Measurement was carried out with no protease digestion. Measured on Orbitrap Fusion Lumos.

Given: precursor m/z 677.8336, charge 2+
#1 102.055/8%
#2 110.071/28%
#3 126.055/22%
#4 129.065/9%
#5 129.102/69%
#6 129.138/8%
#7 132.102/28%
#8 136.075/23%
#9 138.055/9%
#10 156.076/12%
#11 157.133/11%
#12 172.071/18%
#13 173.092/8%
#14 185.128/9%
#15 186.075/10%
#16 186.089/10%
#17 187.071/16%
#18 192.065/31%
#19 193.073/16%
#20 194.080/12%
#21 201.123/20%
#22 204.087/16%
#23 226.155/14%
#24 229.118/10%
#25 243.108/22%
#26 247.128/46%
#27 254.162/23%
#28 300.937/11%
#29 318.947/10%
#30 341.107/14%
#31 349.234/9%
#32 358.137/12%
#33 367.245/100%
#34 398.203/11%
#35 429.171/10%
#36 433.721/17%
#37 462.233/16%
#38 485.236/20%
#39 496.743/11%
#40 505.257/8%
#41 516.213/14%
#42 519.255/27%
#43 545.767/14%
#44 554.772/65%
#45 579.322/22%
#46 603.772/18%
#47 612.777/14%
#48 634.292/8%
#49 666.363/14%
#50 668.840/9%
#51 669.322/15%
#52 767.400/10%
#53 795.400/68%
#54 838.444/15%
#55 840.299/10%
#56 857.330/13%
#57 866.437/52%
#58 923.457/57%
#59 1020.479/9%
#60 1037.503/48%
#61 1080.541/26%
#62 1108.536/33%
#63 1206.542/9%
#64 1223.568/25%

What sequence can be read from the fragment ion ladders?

Precursor: m/z 677.8336; charge: 2+; neutral mass: 1353.653 Da.

The b ions, taken from the N-terminus, build up from a proton (1.007):
b2 254.162: +253.155 = a gap that could be P + R
b3 367.245: +113.083 = L/I
b5 579.322: +212.077 = a gap that could be D + P
b6 666.363: +87.041 = S
b7 795.400: +129.037 = E
b8 866.437: +71.037 = A
b9 923.457: +57.020 = G
b10 1037.503: +114.046 = N
b11 1108.536: +71.033 = A
b12 1223.568: +115.032 = D
End of the b ladder to MH+ - H2O: 113.08 = L/I

These steps get as far as <253.155>L<212.077>SEAGNADL, leaving the gaps open. L stands for leucine or isoleucine, which have the same mass.

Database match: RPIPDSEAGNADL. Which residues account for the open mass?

RP weighs 253.154, for the gap of 253.155.
PD weighs 212.080, for the gap of 212.077.
Its calculated mass is 1353.652 Da, and the precursor gives 1353.653.

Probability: 99%
Peak labels:
367.245 b3
795.400 b7
554.772 b11^2+
923.457 b9
866.437 b8
1037.503 b10
247.128 y2
1108.536 b11
132.102 y1
519.255 b10^2+
1080.541 a11
1223.568 b12
254.162 b2
243.108 internal-AGN
579.322 b5
172.071 internal-GN
603.772 b12-17^2+
433.721 b8^2+
462.233 b9^2+
187.071 internal-AD
838.444 a8
669.322 p-17^2+
545.767 b11-18^2+
666.363 b6
358.137 internal-GNAD
398.203 b7^2+
767.400 a7
229.118 y2-18
186.089 internal-NA
1206.542 b12-17
129.065 internal-AG
1020.479 b10-17
349.234 b3-18
102.055 immonium E